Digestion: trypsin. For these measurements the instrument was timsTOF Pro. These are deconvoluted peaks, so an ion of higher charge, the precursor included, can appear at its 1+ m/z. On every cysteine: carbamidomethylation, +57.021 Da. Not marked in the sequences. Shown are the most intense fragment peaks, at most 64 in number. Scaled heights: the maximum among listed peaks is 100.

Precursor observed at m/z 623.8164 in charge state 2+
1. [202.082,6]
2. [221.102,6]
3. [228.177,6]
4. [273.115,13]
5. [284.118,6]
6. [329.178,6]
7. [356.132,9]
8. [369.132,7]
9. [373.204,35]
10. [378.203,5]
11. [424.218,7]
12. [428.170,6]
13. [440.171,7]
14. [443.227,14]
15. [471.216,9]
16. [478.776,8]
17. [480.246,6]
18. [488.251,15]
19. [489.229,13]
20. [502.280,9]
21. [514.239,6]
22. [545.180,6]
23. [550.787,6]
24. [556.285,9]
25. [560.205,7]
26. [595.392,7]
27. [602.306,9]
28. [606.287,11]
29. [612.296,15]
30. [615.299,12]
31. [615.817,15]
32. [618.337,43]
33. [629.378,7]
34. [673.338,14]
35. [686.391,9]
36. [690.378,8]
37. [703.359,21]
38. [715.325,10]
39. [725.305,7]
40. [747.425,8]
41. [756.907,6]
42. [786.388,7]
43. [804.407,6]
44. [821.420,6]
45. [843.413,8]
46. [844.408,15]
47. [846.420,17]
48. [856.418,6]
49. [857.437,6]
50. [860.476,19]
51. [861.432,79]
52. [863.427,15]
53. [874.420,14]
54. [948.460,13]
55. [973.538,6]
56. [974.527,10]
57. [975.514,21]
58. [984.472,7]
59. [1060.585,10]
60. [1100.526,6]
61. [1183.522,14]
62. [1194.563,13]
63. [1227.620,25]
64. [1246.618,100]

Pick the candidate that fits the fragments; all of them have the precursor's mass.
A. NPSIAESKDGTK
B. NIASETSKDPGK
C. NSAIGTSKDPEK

The answer is C.

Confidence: 0.99
Peak labels: 373.20 -> y3, 703.36 -> y6, 804.41 -> y7, 861.43 -> y8, 974.53 -> y9, 202.08 -> b2, 273.12 -> b3, 443.23 -> b5, 874.42 -> b9, 1100.53 -> b11, 471.22 -> y4-NH3, 786.39 -> y7-H2O, 843.41 -> y8-H2O, 844.41 -> y8-NH3, 856.42 -> b9-H2O, 615.30 -> p-NH3++, 1246.62 -> p, 329.18 -> internal SAIG